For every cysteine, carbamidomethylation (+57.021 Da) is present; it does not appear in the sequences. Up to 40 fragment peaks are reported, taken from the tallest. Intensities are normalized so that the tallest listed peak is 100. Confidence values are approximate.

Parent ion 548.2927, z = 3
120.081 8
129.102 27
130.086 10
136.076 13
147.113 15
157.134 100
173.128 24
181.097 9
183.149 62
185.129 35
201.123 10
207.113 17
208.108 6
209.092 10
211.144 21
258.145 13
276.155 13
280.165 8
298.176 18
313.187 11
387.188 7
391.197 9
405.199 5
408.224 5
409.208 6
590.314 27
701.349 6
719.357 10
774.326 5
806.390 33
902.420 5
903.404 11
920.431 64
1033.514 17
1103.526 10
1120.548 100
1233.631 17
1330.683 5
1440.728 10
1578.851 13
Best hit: AIQPISINSEGKEEK
ID confidence: 99%
Modified residues: none; Backbone bonds with an ion: 12 of 14; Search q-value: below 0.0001; Protein match: Tr-type G domain-containing protein (A0A5K4F8X9); Residues whose order the peaks leave open: A1-I2, G11-K12
Peak labels: 129.102: y1-H2O, 130.086: y1-NH3, 147.113: y1, 157.134: a2, 173.128: internal IS-CO, 183.149: internal PI-CO, 185.129: b2, 201.123: internal IS, 211.144: internal PI, 258.145: y2-H2O, 276.155: y2, 280.165: internal PIS-H2O, 298.176: internal PIS, 313.187: b3, 387.188: y3-H2O, 405.199: y3, 590.314: y5, 701.349: y6-H2O, 719.357: y6, 806.390: y7, 902.420: y8-H2O, 903.404: y8-NH3, 920.431: y8, 1033.514: y9, 1103.526: y10-NH3, 1120.548: y10, 1233.631: y11, 1330.683: y12, 1440.728: y13-H2O

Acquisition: The sample originates from Schistosoma mansoni. Conditions of this sample: material: esophageal fragment; time: adult, 45 days after mouse infection. Peptides were generated by digestion with trypsin.